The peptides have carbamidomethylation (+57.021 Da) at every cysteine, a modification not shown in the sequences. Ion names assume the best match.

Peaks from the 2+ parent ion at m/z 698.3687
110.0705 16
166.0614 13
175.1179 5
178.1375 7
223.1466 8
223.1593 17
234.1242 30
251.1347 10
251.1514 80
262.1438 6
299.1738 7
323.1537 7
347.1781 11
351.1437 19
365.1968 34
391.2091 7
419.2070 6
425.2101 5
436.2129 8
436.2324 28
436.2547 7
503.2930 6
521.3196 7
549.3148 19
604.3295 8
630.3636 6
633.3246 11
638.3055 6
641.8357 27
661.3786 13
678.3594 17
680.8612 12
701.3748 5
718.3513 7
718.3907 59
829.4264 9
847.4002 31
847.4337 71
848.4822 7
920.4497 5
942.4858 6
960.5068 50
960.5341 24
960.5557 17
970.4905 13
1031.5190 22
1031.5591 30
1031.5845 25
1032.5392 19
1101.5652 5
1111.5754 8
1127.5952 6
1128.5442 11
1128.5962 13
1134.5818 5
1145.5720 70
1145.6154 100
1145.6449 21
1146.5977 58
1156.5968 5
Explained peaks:
175.12,y1 +R
503.29,y4 +QLS
604.33,y5 +T
718.39,y7 +GG
847.43,y8 +E
960.51,y9 +I
1031.56,y10 +A
1145.57,y11 +N
641.84,y12^2 +H
251.15,b2 +LH
365.20,b3 +N
436.23,b4 +A
549.31,b5 +I
678.36,b6 +E
1134.58,b11
829.43,y8-H2O
942.49,y9-H2O
1127.60,y11-H2O
1128.54,y11-NH3
633.32,y12-NH3^2
347.18,b3-H2O
419.21,b4-NH3
718.35,b7-NH3
223.16,a2
521.32,a5
299.17,NAI internal
110.07,imm(H)
Proposed peptide: LHNAIEGGTQLSR
Assignment confidence: 99%
PTMs: none
Molecular formula: C58H98N20O20
Mass error: -2.7 ppm
Explained intensity: 53%
Bonds covered: 10 of 12
Protein's organism: Homo sapiens
Neutral mass: 1394.723 Da
Stretches of unproven order: Q10-L11

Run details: Source organism: Homo sapiens. The sample: material: induced pluripotent stem cells; strain: 32R1-P32. The peptides result from digestion with trypsin. Acquisition was done on TripleTOF 5600.